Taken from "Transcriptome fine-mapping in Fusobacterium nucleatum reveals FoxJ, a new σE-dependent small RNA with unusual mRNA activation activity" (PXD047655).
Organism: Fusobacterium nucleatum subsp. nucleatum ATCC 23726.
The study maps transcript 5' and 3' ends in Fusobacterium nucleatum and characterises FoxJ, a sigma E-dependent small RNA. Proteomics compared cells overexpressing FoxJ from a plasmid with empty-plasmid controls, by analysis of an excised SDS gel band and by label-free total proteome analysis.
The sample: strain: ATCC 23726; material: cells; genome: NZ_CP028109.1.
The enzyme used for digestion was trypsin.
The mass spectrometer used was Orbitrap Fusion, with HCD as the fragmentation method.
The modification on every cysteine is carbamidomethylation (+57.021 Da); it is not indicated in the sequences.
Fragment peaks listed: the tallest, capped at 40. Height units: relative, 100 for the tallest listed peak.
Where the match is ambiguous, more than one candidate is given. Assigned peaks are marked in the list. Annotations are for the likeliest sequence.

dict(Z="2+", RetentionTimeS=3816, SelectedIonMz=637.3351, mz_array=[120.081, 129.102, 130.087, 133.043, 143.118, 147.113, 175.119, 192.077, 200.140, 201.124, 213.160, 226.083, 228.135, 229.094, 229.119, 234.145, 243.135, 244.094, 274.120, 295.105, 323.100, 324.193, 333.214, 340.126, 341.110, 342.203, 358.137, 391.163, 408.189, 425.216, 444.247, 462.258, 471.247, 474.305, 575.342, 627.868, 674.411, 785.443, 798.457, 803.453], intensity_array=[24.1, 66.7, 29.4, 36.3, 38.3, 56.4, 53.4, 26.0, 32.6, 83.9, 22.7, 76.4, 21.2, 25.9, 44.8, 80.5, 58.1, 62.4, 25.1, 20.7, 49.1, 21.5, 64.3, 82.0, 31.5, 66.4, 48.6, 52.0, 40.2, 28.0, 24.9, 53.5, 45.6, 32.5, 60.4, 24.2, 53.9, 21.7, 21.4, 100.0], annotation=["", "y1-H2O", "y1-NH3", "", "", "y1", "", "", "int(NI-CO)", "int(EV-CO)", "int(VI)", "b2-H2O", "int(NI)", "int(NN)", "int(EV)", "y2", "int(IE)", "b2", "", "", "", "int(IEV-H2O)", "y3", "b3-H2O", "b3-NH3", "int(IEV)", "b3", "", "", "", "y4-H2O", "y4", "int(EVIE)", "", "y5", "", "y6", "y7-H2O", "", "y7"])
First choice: ENNIEVIEVSK
Assignment confidence: secure, 99%
Alternatives: none in contention
PTMs: none | Chemical formula: C54H92N14O21 | Monoisotopic mass: 1272.6561 Da | Intensity explained: 74% | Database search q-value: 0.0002 | Source protein: Bifunctional purine biosynthesis protein PurH (purH, Q8REV6) | Neutral mass: 1272.656 Da | Order not fixed by the main ion series: E1-N2